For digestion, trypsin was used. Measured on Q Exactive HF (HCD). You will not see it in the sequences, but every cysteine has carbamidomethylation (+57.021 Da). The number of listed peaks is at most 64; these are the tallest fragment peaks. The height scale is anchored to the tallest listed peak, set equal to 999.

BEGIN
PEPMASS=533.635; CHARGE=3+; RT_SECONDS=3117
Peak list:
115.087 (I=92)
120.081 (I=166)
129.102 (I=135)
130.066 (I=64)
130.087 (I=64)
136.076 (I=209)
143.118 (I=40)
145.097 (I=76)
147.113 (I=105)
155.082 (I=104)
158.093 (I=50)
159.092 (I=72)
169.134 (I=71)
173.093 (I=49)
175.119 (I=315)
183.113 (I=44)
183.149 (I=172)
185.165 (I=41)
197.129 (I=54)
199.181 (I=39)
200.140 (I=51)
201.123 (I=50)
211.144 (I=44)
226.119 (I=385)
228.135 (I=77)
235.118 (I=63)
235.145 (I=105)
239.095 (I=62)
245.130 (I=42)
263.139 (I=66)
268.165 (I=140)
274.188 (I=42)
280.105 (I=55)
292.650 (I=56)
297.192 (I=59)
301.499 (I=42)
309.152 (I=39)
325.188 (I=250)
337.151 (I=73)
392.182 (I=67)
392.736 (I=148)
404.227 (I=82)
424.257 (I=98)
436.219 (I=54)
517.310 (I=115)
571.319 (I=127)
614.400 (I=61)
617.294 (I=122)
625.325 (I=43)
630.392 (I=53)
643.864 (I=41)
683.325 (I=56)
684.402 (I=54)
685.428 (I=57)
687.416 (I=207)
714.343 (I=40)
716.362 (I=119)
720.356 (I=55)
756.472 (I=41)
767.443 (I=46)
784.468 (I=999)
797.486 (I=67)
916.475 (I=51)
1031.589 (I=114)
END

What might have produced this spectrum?
VYEPQVVPGLLQTR
Probability correct: 99%
Runners-up: none

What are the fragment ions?
y1 +R 175.119, y3 +QT 404.227, y4 +L 517.310, y5 +L 630.392, y6 +G 687.416, y7 +P 784.468, y7 2+ 392.736, b2 +VY 263.139, b3 +E 392.182, b5 +PQ 617.294, b6 +V 716.362, y1-NH3 158.093, y7-NH3 767.443, b2-H2O 245.130, a2 235.145, internal PG 155.082, internal VP-CO 169.134, internal VP 197.129, internal QV-CO 200.140, internal PQ 226.119, internal QV 228.135, internal PGL 268.165, internal PQV 325.188, internal PQVV 424.257, immonium Y 136.076

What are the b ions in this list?
b2, b3, b5 and b6.

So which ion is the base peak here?
The signal at m/z 784.468 corresponds to y7, namely the last 7 residues (PGLLQTR), charge 1+.

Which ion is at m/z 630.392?
Ion y5 is the peak at m/z 630.392: the last 5 residues (LLQTR), charge 1+.

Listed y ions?
y1, y3, y4, y5, y6 and y7.